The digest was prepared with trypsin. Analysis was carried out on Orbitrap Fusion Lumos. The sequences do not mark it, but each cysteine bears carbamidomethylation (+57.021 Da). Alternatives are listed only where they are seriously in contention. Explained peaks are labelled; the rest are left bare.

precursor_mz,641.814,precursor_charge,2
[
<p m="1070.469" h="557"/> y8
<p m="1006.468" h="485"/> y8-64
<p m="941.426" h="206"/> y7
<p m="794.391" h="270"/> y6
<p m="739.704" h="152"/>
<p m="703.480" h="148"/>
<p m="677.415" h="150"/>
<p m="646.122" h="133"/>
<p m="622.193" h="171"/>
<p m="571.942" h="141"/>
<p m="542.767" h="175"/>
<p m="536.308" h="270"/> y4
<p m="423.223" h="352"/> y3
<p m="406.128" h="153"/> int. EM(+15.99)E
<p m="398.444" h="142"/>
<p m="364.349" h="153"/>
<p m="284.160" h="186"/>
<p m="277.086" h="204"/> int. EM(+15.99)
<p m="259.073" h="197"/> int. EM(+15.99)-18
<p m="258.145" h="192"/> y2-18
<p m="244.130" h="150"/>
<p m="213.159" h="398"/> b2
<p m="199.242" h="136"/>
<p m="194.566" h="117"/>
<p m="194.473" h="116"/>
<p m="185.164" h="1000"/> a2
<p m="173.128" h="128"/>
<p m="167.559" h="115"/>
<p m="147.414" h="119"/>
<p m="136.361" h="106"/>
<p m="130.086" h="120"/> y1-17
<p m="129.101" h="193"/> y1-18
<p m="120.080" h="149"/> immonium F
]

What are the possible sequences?
VLEM(+15.99)EELFEK
ID confidence: 0.99

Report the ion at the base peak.
At m/z 185.164 the ion is a2, which denotes the first 2 residues (VL), charge 1+, minus CO.

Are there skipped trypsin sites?
No missed cleavages.

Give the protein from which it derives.
DEAD/DEAH box helicase domain protein (Fjoh_5046, A5F9R9), residues 81 to 90.